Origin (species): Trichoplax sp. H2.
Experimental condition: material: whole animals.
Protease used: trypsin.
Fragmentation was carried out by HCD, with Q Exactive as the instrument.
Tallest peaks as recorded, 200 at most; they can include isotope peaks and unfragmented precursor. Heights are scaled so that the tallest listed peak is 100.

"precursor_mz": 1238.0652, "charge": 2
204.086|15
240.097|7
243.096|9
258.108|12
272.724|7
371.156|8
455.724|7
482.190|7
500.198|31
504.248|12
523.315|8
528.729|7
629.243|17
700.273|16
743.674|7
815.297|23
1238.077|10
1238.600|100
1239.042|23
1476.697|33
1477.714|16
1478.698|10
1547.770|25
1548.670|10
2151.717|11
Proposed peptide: (+42.01)-AEQEEADIAPEETPGYKAPEMK
Confidence: fairly confident, 90%
Close rivals: -
Modified residues: acetylation on the N-terminus
Calculated mass: 2474.1159 Da
Precursor error: -0.0 ppm
Share of listed intensity explained: 46%
Protein match: Rho GDP-dissociation inhibitor 3 (TRIADDRAFT_63598, B3RMN3)
Residues: 2-23
Observed mass: 2474.116 Da
Peak annotations:
- 240.097: int. EQ-H2O
- 243.096: b2
- 258.108: int. EQ
- 371.156: b3
- 482.190: b4-H2O
- 500.198: b4
- 504.248: y4
- 629.243: b5
- 700.273: b6
- 815.297: b7
- 1476.697: y13
- 1547.770: y14